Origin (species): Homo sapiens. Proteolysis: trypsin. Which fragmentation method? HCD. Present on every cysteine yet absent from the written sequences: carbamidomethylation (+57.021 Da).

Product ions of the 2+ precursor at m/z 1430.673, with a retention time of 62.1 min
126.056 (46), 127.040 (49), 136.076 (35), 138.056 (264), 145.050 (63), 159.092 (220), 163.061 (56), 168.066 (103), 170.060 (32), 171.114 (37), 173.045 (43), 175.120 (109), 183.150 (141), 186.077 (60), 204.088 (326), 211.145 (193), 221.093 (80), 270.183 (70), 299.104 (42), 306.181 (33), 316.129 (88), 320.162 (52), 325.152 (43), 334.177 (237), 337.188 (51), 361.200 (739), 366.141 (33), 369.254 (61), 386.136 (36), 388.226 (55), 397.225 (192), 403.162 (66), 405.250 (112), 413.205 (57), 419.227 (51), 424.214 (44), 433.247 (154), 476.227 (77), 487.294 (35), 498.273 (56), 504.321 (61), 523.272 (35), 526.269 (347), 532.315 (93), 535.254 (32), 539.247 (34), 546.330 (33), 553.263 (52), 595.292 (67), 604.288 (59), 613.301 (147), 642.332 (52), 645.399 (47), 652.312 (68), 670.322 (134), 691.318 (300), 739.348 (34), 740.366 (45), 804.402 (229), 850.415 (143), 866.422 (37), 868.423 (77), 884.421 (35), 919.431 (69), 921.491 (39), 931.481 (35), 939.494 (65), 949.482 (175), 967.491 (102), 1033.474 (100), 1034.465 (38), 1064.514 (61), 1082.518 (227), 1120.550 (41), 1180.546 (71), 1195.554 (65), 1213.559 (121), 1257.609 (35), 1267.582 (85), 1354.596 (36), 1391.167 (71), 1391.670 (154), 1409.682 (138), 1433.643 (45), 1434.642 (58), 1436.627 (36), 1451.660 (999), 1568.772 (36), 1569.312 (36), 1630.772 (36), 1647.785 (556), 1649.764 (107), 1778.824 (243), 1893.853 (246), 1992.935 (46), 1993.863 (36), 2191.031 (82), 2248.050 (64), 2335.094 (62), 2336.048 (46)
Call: PLWESGPTVDMPVPSSFNDISQDWR [almost certain, 99%]
Matched intensity: 68% | From protein: Beta-glucuronidase (GUSB, P08236) | Protein's organism: Homo sapiens | Precursor neutral mass: 2859.331 Da
Annotated peaks: imm(W) 159.092; y1 175.120; a2 183.150; b2 211.145; internal-WE 316.129; y2 361.200; b3 397.225; internal-WES 403.162; internal-PTVD 413.205; y3 476.227; a4 498.273; b4 526.269; b5-H2O 595.292; y4 604.288; b5 613.301; a6 642.332; b6-H2O 652.312; b6 670.322; y5 691.318; y6 804.402; b8-H2O 850.415; b8 868.423; y7 919.431; a9 939.494; b9-H2O 949.482; b9 967.491; y8 1033.474; b10-H2O 1064.514; b10 1082.518; y9 1180.546; b11-H2O 1195.554; b11 1213.559; y10 1267.582; y11 1354.596; b13-H2O 1391.670; b13 1409.682; y12-H2O 1433.643; y12-NH3 1434.642; y12 1451.660; y14 1647.785; y15 1778.824; y16 1893.853; y17 1992.935; y19 2191.031; y20 2248.050; y21 2335.094